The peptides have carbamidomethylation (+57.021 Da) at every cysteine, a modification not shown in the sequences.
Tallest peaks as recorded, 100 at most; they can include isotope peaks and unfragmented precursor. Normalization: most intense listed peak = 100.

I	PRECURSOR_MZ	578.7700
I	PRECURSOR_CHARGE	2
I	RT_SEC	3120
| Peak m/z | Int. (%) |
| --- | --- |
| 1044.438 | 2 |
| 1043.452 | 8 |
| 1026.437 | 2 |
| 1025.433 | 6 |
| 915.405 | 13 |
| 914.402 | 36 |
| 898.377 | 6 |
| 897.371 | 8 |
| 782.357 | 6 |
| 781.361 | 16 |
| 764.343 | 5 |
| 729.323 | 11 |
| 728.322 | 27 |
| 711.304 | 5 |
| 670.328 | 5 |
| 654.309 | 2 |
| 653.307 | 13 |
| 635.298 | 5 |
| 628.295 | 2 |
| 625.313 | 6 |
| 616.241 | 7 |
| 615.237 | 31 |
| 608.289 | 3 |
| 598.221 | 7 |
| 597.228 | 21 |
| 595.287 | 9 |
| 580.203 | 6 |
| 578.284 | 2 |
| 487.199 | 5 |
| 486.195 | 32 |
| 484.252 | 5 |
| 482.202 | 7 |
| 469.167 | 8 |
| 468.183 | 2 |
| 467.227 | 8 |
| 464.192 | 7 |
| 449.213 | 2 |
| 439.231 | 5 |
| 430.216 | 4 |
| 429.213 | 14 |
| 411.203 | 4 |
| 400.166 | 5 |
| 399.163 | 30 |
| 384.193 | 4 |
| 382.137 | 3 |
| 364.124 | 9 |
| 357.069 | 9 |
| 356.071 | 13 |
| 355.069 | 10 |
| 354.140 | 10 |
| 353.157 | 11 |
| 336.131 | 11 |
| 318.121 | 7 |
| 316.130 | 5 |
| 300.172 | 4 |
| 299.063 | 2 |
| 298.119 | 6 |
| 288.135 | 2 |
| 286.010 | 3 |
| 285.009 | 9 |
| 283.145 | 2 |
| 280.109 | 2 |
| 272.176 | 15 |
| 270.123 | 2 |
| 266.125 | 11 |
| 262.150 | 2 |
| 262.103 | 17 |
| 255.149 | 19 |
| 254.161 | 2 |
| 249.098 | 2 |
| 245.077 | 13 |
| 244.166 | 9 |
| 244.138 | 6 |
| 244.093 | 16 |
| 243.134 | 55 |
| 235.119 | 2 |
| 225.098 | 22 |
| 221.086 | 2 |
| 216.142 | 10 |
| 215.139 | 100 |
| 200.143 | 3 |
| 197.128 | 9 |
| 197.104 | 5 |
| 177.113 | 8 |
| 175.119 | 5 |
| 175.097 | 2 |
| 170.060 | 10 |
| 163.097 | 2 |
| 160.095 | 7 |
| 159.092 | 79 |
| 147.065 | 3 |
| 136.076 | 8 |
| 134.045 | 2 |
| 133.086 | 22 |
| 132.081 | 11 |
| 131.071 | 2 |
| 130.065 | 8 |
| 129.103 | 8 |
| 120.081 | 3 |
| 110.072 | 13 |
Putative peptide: IEWLESHQD
P(correct): 0.99
Close rivals: n/a
Modifications: none; Formula: C51H73N13O18; Theoretical neutral mass: 1155.5197 Da; Error: +5.0 ppm; Share of listed intensity explained: 69%; Backbone bonds with an ion: 8 of 8
Peak labels:
y1 +D	134.045
y2 +Q	262.103
y3 +H	399.163
y4 +S	486.195
y5 +E	615.237
y6 +L	728.322
y7 +W	914.402
y8 +E	1043.452
b2 +IE	243.134
b3 +W	429.213
y2-H2O	244.093
y2-NH3	245.077
y3-NH3	382.137
y4-H2O	468.183
y4-NH3	469.167
y5-H2O	597.228
y7-NH3	897.371
y8-H2O	1025.433
b3-H2O	411.203
a2	215.139
internal-SH-CO	197.104
internal-SH	225.098
internal-HQ	266.125
internal-WL-CO	272.176
internal-EW-CO	288.135
internal-EW-H2O	298.119
internal-WL	300.172
internal-EW	316.130
internal-ESH-H2O	336.131
internal-SHQ	353.157
internal-ESH	354.140
internal-LESH	467.227
internal-ESHQ	482.202
immonium H	110.072
immonium W	159.092
immonium W iso1	160.095
a2 iso1	216.142
b2 iso1	244.138
y3 iso1	400.166
b3 iso1	430.216
y4 iso1	487.199
y5 iso1	616.241
y6 iso1	729.323
y7-NH3 iso1	898.377
y7 iso1	915.405
y8-H2O iso1	1026.437

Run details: The sample was obtained from Homo sapiens. Tandem mass spectra were obtained by HCD.